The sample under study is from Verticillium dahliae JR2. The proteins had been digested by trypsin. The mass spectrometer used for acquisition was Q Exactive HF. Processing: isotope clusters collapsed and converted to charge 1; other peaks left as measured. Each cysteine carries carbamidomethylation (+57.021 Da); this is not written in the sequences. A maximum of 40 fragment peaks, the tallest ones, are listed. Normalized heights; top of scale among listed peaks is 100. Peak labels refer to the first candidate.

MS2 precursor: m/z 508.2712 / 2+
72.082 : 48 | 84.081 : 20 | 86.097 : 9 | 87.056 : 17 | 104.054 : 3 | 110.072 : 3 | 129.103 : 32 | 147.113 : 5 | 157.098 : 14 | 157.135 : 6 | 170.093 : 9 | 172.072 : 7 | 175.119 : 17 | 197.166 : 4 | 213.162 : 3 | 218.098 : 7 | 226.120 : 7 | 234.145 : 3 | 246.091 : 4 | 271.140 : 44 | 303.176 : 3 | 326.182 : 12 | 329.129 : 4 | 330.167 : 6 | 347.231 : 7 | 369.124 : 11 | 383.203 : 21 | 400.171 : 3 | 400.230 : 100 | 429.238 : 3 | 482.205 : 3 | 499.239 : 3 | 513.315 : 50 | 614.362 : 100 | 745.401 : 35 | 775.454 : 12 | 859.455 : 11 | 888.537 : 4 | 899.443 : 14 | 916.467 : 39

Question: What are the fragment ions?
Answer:
ion	m/z
y1	175.119
y2	303.176
y3	400.230
y4	513.315
y5	614.362
y6	745.401
y8	916.467
b2	157.098
b3	271.140
y3-NH3	383.203
y8-NH3	899.443
a2	129.103
internal-GN	172.072
internal-NM-CO	218.098
internal-PQ	226.120
internal-NM	246.091
immonium V	72.082
immonium L/I	86.097
immonium N	87.056
immonium M	104.054

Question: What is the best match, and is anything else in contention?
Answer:
#1 VGNMTLPQR	high, 99%

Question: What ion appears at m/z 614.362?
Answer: m/z: 614.362 | Ion: y5 | Description: the last 5 residues (TLPQR), charge 1+

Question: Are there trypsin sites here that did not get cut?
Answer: Zero.